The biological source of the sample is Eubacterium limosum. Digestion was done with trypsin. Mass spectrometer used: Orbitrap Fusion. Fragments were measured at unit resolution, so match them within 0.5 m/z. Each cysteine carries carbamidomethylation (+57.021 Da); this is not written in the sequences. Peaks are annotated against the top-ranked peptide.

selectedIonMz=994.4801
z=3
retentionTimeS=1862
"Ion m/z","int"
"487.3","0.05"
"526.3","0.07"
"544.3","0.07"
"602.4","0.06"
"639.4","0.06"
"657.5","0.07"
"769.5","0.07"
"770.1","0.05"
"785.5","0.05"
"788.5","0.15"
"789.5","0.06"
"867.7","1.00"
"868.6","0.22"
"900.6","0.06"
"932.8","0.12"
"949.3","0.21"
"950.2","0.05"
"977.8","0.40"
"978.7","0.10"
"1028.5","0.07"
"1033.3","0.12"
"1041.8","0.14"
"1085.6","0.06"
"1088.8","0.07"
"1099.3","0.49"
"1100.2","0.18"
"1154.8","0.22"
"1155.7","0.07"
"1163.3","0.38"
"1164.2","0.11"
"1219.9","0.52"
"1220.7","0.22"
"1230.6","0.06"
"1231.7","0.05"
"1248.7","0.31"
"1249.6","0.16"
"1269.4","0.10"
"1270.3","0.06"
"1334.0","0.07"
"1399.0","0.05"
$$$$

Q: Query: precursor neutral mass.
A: M = (m/z − 1.00728) × 3 = 2980.418 Da.

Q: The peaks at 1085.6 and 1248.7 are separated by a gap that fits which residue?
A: Between the peaks lies a gap of 163.1, matching tyrosine (Y), for which the residue mass is 163.1.

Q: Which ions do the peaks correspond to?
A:
| m/z | ion |
|---|---|
| 487.3 | y4 |
| 602.4 | y5 +D |
| 788.5 | y7 +SV |
| 769.5 | y13(2+) |
| 867.7 | y15(2+) +PV |
| 949.3 | y16(2+) +Y |
| 977.8 | y17(2+) +G |
| 1041.8 | y18(2+) +Q |
| 1099.3 | y19(2+) +D |
| 1163.3 | y20(2+) +Q |
| 1219.9 | y21(2+) +L |
| 1269.4 | y22(2+) +V |
| 1334.0 | y23(2+) +E |
| 932.8 | y24(3+) +E |
| 544.3 | b5 |
| 657.5 | b6 +L |
| 785.5 | b7 +Q |
| 900.6 | b8 +D |
| 1028.5 | b9 +Q |
| 1085.6 | b10 +G |
| 1248.7 | b11 +Y |
| 526.3 | b5-H2O |
| 639.4 | b6-H2O |
| 1230.6 | b11-H2O |
| 1088.8 | b19-H2O(2+) |
| 789.5 | y7 isotope |
| 1249.6 | b11 isotope |

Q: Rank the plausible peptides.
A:
1. SVEEVLQDQGYPVNEEYTISVDPDKK (99%)